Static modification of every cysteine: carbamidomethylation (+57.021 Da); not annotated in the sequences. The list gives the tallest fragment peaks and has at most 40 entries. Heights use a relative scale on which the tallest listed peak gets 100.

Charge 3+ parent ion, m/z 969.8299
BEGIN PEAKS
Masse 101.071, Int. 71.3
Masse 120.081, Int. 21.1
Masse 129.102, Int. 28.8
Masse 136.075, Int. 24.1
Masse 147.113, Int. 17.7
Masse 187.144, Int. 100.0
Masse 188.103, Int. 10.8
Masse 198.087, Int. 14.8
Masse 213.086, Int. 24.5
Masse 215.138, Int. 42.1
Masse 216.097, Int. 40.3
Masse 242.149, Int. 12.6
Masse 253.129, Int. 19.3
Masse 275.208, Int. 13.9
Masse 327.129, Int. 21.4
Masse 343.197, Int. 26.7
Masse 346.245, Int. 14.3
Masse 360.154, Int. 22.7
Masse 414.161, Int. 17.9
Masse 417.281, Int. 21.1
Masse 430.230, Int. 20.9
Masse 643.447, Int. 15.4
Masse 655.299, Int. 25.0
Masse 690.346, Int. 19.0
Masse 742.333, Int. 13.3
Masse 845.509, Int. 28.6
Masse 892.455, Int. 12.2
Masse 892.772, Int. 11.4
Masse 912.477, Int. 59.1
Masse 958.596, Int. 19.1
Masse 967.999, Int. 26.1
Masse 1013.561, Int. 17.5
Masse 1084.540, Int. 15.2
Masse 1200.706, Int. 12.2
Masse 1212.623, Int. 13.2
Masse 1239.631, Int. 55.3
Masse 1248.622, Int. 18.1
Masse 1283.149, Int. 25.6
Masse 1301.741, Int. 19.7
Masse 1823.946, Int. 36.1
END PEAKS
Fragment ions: {"147.113": "y1", "275.208": "y2", "346.245": "y3", "417.281": "y4", "643.447": "y6", "845.509": "y8", "958.596": "y9", "1200.706": "y11", "1301.741": "y12", "1823.946": "y16", "912.477": "y16²⁺", "1239.631": "y22²⁺", "1283.149": "y23²⁺", "215.138": "b2", "343.197": "b3", "430.230": "b4", "1084.540": "b10", "129.102": "y1-H2O", "967.999": "y17-NH3²⁺", "187.144": "a2", "188.103": "QS-CO internal", "198.087": "QS-H2O internal", "213.086": "PD internal", "216.097": "QS internal", "242.149": "LQ internal", "327.129": "PDN internal", "360.154": "PDF internal", "414.161": "SPDN internal", "101.071": "immonium Q", "120.081": "immonium F", "136.075": "immonium Y"}
Suggested sequence: TLQSPDNSIQPDFYTNQLSDLLAAKK [99%]
Mods: none
Formula: C128H203N33O44
Precursor mass error: +0.6 ppm
Intensity explained: 86%
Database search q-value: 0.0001
Measured neutral mass: 2906.468 Da

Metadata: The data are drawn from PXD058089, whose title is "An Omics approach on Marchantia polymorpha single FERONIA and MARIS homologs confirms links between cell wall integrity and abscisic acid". Sample origin: Marchantia polymorpha. The digestion used trypsin. The spectra come from Q Exactive Plus, and fragmentation was by HCD.